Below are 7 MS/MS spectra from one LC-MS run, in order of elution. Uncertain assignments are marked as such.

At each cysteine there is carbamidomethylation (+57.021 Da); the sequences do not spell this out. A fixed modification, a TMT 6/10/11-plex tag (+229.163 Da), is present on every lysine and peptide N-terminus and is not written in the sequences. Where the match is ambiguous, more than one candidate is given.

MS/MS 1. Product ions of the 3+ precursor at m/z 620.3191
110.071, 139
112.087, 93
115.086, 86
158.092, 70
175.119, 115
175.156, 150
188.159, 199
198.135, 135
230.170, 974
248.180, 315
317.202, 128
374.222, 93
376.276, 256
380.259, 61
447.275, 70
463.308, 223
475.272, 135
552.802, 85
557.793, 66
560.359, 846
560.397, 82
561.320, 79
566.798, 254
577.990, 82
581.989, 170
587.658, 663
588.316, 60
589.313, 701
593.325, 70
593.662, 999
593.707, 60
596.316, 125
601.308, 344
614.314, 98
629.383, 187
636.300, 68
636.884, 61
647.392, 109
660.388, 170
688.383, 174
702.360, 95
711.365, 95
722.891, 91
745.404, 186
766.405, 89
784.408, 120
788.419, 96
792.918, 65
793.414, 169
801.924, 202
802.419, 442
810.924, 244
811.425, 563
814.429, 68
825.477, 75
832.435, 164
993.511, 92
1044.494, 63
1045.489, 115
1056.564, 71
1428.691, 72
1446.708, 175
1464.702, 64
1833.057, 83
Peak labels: y1 +K 376.276, y2 +S 463.308, y3 +P 560.359, b1 +S 317.202, b2 +G 374.222, b3 +T 475.272, b4 +N 589.313, b5 +V 688.383, b6 +G 745.404, b7 +S 832.435, b10++ +SGR 566.798, y4-H3PO4 629.383, y13-H3PO4++ 722.891, b7-H2O 814.429, b10-H2O++ 557.793, b11-H3PO4++ 601.308, a3 447.275, a4 561.320, a5 660.388, precursor-H3PO4+++ 587.658, precursor-H2O+++ 614.314, imm R-NH3 112.087, tag ion 230.170
Top hit: SGTNVGSSGRS[+79.9663]PSK - more likely than not, 65%; alternatively SGTNVGSS[+79.9663]GRSPSK - less likely, 30%
The site of the modification is ambiguous.
From protein: Protein transport protein Sec61 subunit beta (SEC61B, P60468)

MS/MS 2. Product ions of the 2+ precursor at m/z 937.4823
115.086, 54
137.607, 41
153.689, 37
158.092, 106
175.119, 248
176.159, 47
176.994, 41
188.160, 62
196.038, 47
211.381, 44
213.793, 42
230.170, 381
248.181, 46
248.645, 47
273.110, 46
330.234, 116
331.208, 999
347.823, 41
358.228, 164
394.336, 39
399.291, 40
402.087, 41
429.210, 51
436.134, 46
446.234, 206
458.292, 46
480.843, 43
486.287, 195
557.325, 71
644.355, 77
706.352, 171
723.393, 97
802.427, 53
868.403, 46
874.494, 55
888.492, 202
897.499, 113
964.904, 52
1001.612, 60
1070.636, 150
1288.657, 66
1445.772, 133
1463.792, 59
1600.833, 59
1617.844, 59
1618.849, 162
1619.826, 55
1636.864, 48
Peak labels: y1 +R 175.119, y3 +GV 331.208, y4 +N[+0.9840] 446.234, y6 +PY 706.352, b1 +Q 358.228, b2 +Q 486.287, b3 +A 557.325, b4 +S 644.355, b5 +K 1001.612, y1-NH3 158.092, y4-NH3 429.210, b6-H3PO4 1070.636, b9-H3PO4 1445.772, b9-H3PO4++ 723.393, a1 330.234, a2 458.292, precursor-H3PO4++ 888.492, tag ion 230.170
Top hit: QQASKS[+79.9663]PYN[+0.9840]GVR - more likely than not, 80%

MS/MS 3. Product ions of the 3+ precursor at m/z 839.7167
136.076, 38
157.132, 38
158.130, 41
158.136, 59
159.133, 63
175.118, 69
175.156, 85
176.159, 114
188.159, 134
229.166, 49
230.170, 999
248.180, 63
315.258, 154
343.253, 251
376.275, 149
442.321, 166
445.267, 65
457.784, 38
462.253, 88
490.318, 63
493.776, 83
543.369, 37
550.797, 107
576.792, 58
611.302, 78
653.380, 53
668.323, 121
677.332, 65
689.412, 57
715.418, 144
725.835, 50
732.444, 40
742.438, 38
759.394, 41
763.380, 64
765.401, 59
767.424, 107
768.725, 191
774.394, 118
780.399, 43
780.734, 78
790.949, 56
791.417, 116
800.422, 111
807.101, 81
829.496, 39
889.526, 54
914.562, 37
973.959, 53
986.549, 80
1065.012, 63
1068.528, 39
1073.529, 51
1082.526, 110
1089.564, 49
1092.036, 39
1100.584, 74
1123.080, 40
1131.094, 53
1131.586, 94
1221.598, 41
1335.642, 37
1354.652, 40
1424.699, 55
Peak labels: y1 +K 376.275, y2 +N 490.318, y3 +Y 653.380, y4 +N 767.424, b1 +L 343.253, b2 +V 442.321, b3 +T 543.369, b5 +GD 715.418, b7 +RN[+0.9840] 986.549, b7++ 493.776, b8 +N 1100.584, b8++ 550.797, y7-H3PO4++ 576.792, a1 315.258, imm Y 136.076, tag ion 230.170
Top hit: LVTGDRN[+0.9840]NS[+79.9663]S[+79.9663]CRNYNK - highly likely, 90%
Precursor mass error: -0.1 ppm; From protein: Gap junction alpha-1 protein (GJA1, P17302)

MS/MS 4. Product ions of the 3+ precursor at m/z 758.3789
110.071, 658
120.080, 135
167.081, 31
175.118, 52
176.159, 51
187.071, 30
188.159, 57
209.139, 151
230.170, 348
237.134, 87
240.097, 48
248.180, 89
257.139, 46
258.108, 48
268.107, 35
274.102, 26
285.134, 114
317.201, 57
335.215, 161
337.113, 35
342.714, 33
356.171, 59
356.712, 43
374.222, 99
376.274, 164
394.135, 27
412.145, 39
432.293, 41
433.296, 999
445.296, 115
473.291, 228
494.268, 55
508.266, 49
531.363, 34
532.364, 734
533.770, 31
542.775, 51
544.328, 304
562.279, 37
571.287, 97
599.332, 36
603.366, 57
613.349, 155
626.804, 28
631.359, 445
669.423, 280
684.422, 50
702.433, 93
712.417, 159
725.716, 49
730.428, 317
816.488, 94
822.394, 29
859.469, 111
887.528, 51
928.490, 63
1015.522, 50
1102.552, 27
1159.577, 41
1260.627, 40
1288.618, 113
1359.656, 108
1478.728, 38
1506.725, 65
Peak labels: y1 +K 376.274, y2 +G 433.296, y3 +V 532.364, y4 +H 669.423, y4++ 335.215, y5 +F 816.488, y6 +A 887.528, b1 +S 317.201, b2 +G 374.222, b3 +V 473.291, b4 +A 544.328, b5 +S 631.359, b6 +V 730.428, b7 +E 859.469, b5-H2O 613.349, b6-H2O 712.417, b8-H3PO4 928.490, b9-H3PO4 1015.522, b10-H3PO4 1102.552, b11-H3PO4 1159.577, b12-H3PO4 1288.618, b13-H3PO4 1359.656, b14-H3PO4 1506.725, b15-H3PO4++ 822.394, a3 445.296, a5 603.366, a6 702.433, precursor-H3PO4+++ 725.716, internal GE 187.071, internal HV-CO 209.139, internal HV 237.134, internal GEA-H2O 240.097, internal FH-CO 257.139, internal GEA 258.108, internal SGE 274.102, internal FH 285.134, internal AFH 356.171, imm H 110.071, imm F 120.080, tag ion 230.170
Top hit: SGVASVES[+79.9663]SSGEAFHVGK - more likely than not, 80%; alternatively SGVASVESS[+79.9663]SGEAFHVGK - less likely, 15%
The site of the modification is ambiguous.
From protein: Alpha-2-HS-glycoprotein (AHSG, P12763)

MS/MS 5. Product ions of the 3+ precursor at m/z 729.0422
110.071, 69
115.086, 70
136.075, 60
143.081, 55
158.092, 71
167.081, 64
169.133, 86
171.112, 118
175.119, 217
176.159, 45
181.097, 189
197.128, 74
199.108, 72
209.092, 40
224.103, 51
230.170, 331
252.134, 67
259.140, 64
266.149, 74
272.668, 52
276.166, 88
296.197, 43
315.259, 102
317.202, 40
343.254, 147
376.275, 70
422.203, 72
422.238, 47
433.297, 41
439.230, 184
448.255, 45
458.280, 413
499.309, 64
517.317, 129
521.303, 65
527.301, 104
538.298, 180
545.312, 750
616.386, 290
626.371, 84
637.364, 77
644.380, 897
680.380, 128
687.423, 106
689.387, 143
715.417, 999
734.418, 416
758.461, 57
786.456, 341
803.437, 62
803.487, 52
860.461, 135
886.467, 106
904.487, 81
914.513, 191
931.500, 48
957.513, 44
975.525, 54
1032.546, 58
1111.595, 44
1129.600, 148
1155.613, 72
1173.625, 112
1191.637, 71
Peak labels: y1 +R 175.119, y2 +T 276.166, y3 +Y 439.230, y4 +V 538.298, y5 +V 637.364, y6 +P 734.418, b1 +I 343.254, b2 +D 458.280, b3 +S 545.312, b4 +V 644.380, b5 +A 715.417, b6 +A 786.456, b7 +Q 914.513, y1-NH3 158.092, y2-NH3 259.140, y3-NH3 422.203, y7-H3PO4 803.437, y8-H3PO4 904.487, y9-H3PO4 975.525, y11-H3PO4 1173.625, b3-H2O 527.301, b4-H2O 626.371, a1 315.259, a3 517.317, a4 616.386, a5 687.423, a6 758.461, internal AA-CO 115.086, internal AA 143.081, internal PV-CO 169.133, internal VA 171.112, internal PT-H2O 181.097, internal PV 197.128, internal PT 199.108, internal PVV 296.197, imm Y 136.075, tag ion 230.170
Top hit: IDSVAAQPTATS[+79.9663]PVVYTR - highly likely, 95%
Precursor mass error: +0.8 ppm; From protein: Nuclear pore complex protein Nup153 (NUP153, P49790)

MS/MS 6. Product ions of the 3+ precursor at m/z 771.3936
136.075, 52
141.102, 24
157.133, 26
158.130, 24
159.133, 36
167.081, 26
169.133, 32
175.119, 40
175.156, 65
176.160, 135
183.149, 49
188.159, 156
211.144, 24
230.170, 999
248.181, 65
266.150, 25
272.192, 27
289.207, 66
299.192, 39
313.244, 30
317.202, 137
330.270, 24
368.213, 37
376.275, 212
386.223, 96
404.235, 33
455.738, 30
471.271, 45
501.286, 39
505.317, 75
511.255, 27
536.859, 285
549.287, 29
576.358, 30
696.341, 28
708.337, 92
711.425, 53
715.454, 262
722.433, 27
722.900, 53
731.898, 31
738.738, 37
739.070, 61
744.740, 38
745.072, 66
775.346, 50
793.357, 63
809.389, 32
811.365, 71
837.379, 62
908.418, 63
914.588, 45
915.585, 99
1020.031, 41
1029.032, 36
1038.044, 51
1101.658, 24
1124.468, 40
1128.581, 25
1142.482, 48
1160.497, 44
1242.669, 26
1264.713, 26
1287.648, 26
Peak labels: y1 +K 376.275, y2 +E 505.317, y4 +PL 715.454, y5++ +K 536.859, b1 +S 317.202, b2 +S 404.235, b4 +YE 696.341, b5 +D 811.365, b2-H2O 386.223, b3-H2O 549.287, b5-H2O 793.357, a1 289.207, precursor-H3PO4+++ 738.738, imm Y 136.075, tag ion 230.170, precursor-H3PO4+++ M+1 739.070
Top hit: SSYEDY[+79.9663]ADKPLEK - highly likely, 85%; alternatively SS[+79.9663]YEDYADKPLEK - less likely, 10%
The site of the modification is ambiguous.
Precursor mass error: -0.2 ppm; From protein: Bromodomain-containing protein 9 (BRD9, Q9H8M2)

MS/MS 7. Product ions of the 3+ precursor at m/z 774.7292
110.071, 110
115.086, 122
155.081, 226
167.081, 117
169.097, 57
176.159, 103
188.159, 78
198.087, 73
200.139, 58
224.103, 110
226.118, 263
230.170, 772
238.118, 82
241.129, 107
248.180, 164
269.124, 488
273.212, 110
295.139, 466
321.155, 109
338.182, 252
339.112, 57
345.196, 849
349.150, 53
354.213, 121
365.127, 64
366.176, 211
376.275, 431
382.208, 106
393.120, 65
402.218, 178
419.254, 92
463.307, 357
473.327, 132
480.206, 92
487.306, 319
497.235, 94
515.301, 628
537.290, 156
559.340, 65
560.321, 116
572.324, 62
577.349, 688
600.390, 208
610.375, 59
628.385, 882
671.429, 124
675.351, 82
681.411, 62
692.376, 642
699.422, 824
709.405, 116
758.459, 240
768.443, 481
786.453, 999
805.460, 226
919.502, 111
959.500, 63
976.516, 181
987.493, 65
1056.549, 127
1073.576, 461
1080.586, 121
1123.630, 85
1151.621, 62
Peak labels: y1 +K 376.275, y2 +S 463.307, y3 +N 577.349, y4 +D 692.376, y5 +L 805.460, y6 +N 919.502, y7 +G 976.516, y8 +P 1073.576, y8++ 537.290, b1 +N[+0.9840] 345.196, b2 +G 402.218, b3 +I 515.301, b4 +L 628.385, b5 +A 699.422, y3-H2O 559.340, y3-NH3 560.321, y4-NH3 675.351, y4-NH3++ 338.182, y7-NH3 959.500, y8-NH3 1056.549, b4-H2O 610.375, b5-H2O 681.411, b6-H3PO4 768.443, b9-H3PO4 1080.586, b10-H3PO4 1151.621, a3 487.306, a4 600.390, a5 671.429, internal PG 155.081, internal AP 169.097, internal PQ 226.118, internal PGN 269.124, internal PGNL 382.208, internal PGNLD 497.235, tag ion 230.170
Top hit: N[+0.9840]GILAS[+79.9663]PQSAPGNLDNSK - highly likely, 90%
Precursor mass error: -0.5 ppm

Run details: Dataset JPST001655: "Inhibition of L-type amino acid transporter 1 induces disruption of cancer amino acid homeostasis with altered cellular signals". Origin (species): Homo sapiens. Tryptic phosphopeptides enriched by Fe(III)-IMAC, TMT 10-plex labeled, mixed, high pH C18 fractionated; nano LC-MS/MS on Q Exactive, MS2-based TMT quantitation. Conditions of this sample: material: biliary tract cancer cells; strain: KKU-100; time: 30 min; extract: Fe(III)-IMAC phosphopeptide enrichment. Protease: trypsin. Spectra from Q Exactive.